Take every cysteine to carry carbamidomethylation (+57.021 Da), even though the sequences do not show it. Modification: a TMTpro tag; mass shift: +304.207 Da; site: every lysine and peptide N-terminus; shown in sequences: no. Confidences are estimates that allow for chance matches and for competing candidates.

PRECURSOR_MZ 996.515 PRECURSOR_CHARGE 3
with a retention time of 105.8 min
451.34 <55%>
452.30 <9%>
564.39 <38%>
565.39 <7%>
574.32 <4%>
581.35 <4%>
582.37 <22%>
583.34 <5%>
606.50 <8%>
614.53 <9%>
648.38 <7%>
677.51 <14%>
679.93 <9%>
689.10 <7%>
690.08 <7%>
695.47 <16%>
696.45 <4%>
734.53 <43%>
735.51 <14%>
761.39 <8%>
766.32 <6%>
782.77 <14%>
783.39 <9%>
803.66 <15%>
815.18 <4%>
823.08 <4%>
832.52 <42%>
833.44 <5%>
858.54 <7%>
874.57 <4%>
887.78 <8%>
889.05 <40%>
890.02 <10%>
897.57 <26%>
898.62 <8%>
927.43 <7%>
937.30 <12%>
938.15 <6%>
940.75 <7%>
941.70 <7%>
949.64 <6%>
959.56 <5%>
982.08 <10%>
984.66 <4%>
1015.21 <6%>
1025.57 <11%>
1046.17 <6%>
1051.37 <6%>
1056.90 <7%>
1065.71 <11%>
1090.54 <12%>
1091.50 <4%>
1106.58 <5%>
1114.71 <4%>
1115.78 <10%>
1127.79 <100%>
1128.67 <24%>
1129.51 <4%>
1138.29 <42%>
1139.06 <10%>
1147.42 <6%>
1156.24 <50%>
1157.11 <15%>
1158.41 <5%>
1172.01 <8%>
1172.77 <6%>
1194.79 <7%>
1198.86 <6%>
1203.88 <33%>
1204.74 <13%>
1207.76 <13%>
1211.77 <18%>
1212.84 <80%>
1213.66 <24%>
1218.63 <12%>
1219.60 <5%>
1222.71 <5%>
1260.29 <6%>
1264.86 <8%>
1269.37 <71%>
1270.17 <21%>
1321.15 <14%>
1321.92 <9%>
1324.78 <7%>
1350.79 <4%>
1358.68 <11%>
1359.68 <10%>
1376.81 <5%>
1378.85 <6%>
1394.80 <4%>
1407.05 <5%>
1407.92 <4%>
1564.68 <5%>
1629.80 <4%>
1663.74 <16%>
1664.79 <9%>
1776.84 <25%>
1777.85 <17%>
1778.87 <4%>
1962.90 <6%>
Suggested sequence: YLCDAYQCADVIWQYGLLK
ID confidence: 99%
Calculated monoisotopic mass: 2986.5218 Da
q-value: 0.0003
Assigned peaks: y1 = 451.34 | y2 = 564.39 | y3 = 677.51 | y4 = 734.53 | y5 = 897.57 | y6 = 1025.57 | y7 = 1211.77 | y7²⁺ = 606.50 | y8 = 1324.78 | y13²⁺ = 949.64 | b2 = 581.35 | b5 = 927.43 | b6 = 1090.54 | b7 = 1218.63 | b10 = 1564.68 | b10²⁺ = 782.77 | b11 = 1663.74 | b11²⁺ = 832.52 | b12 = 1776.84 | b12²⁺ = 889.05 | b13 = 1962.90 | b13²⁺ = 982.08 | b14²⁺ = 1046.17 | b15²⁺ = 1127.79 | b16²⁺ = 1156.24 | b17²⁺ = 1212.84 | b18²⁺ = 1269.37 | y7-NH3 = 1194.79 | y17²⁺ or b17-H2O²⁺ = 1203.88 | y1 isotope = 452.30 | y2 isotope = 565.39 | y4 isotope = 735.51 | y5 isotope = 898.62 | b6 isotope = 1091.50 | b7 isotope = 1219.60 | b11 isotope = 1664.79 | b12 isotope = 1777.85

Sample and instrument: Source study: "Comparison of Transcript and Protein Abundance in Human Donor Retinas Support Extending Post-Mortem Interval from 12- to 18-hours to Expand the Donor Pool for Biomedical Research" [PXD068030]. Organism of origin: Homo sapiens. Conditions of this sample: material: retina (macular punch inferior to fovea); mixed in multiplex: post-mortem interval 12 h and 18 h, 7 donors; fraction: high pH fraction 32% acetonitrile. Proteins were cut into peptides with trypsin. Note that the data were acquired on Orbitrap Eclipse with CID fragmentation. MS2 resolution: low (0.5 m/z tolerance).